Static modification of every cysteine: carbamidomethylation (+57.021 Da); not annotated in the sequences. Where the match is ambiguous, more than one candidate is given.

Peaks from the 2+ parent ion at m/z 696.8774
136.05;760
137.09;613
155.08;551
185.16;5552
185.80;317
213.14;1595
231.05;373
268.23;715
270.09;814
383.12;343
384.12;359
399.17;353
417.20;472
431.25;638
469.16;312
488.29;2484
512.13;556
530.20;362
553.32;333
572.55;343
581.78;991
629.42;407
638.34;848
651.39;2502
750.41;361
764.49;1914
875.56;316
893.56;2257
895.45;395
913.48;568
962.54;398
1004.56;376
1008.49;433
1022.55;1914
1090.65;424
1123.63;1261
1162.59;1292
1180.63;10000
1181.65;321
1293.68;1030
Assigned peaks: {"y1 +K[Label:13C(6)15N(2)]": 155.08, "y2 +L": 268.23, "y3 +Y": 431.25, "y4 +G": 488.29, "y5 +Y": 651.39, "y6 +L": 764.49, "y7 +E": 893.56, "y8 +E": 1022.55, "y9 +T": 1123.63, "y10 +G": 1180.63, "y11 +L": 1293.68, "b2 +VL": 213.14, "b3 +G": 270.09, "b6 +TEE": 629.42, "b9 +LYG": 962.54, "y7-H2O": 875.56, "y8-H2O": 1004.56, "y9-H2O 2+": 553.32, "y10-H2O": 1162.59, "y10-H2O 2+": 581.78, "y11-H2O 2+": 638.34, "a2": 185.16, "Imm-Y": 136.05, "y10 M+1": 1181.65}
Best match: VLGTEELYGYLK[Label:13C(6)15N(2)]
Confidence in the match: confident
Mods: a heavy SILAC label on K12
Monoisotopic mass: 1391.7428 Da
Precursor mass error: -1.8 ppm
Bonds covered: 11 of 11
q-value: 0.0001
Order not fixed by the main ion series: none

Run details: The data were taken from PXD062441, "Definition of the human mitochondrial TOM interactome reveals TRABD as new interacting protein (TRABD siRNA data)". Derived from Homo sapiens. Enzyme: trypsin. Setup: Orbitrap Ascend, HCD. Low-resolution MS/MS; allow 0.5 m/z on fragment masses.